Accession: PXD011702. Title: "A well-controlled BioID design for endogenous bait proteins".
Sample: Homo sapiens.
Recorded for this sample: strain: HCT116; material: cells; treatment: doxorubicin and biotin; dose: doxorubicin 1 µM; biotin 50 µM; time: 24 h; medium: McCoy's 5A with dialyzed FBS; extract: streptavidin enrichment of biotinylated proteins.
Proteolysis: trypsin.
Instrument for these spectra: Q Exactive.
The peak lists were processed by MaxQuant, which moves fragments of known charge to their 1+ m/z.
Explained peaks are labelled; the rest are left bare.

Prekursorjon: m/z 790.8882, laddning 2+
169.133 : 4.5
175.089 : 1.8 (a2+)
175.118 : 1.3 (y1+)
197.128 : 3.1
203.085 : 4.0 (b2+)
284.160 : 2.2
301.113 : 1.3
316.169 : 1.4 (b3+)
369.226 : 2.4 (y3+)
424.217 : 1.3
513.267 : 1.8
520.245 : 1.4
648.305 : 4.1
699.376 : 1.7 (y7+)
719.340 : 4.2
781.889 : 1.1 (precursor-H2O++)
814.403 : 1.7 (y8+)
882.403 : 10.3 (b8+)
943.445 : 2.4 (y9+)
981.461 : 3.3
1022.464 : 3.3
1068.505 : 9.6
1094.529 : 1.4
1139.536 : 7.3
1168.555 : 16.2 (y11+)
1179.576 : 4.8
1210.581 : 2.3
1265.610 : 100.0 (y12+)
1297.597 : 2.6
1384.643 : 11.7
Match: MALPPQEDATASPPR
Confidence: firm, 98%
Precursor mass error: -2.9 ppm
Cleavages seen: 8 of 14
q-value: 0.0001
Source protein: Serine/arginine repetitive matrix protein 2 (SRRM2, Q9UQ35)
Residues: 1168-1182
Organism: Homo sapiens
Neutral mass: 1579.762 Da
Likely co-fragmented peptide: PVSSAASVYAGAGGSGSR (2+), giving 197.13 -> b2+; 284.16 -> b3+; 513.27 -> b6+; 520.25 -> y6+; 648.31 -> y8+; 719.34 -> y9+; 1068.51 -> y12+; 1139.54 -> y13+; 1210.58 -> y14+; 1384.64 -> y16+